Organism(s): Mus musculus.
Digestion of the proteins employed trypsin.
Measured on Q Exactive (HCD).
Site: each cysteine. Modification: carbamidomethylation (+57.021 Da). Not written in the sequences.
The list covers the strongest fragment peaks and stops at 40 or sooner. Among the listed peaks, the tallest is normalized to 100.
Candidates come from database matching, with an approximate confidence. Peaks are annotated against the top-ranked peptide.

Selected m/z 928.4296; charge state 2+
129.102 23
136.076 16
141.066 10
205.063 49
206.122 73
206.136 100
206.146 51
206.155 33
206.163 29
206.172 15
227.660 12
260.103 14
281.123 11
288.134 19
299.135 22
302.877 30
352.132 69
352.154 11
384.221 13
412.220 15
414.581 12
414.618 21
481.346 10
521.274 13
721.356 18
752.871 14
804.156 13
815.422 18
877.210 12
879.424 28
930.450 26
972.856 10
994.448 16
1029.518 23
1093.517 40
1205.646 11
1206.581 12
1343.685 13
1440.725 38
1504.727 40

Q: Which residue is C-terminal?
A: K, that is, lysine.

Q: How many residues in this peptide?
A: Residue count: 17.

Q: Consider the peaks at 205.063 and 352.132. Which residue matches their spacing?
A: The residue matching the gap of 147.069 is phenylalanine (F), residue mass 147.068.

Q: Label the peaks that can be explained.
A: 521.274 is y4 | 721.356 is y6 +AE | 879.424 is y8 +SA | 994.448 is y9 +D | 1093.517 is y10 +V | 1504.727 is y14 | 752.871 is y14(2+) | 205.063 is b2 +M[Oxidation]G | 352.132 is b3 +F | 129.102 is y1-H2O | 815.422 is y8-CH4SO | 930.450 is y9-CH4SO | 1029.518 is y10-CH4SO | 1343.685 is y13-CH4SO | 1440.725 is y14-CH4SO | 141.066 is b2-CH4SO | 288.134 is b3-CH4SO | 281.123 is internal PSN-H2O | 299.135 is internal PSN | 412.220 is internal PSNI

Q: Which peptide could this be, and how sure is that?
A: M[Oxidation]GFPSNIVDSAAENM[Oxidation]IK (99%)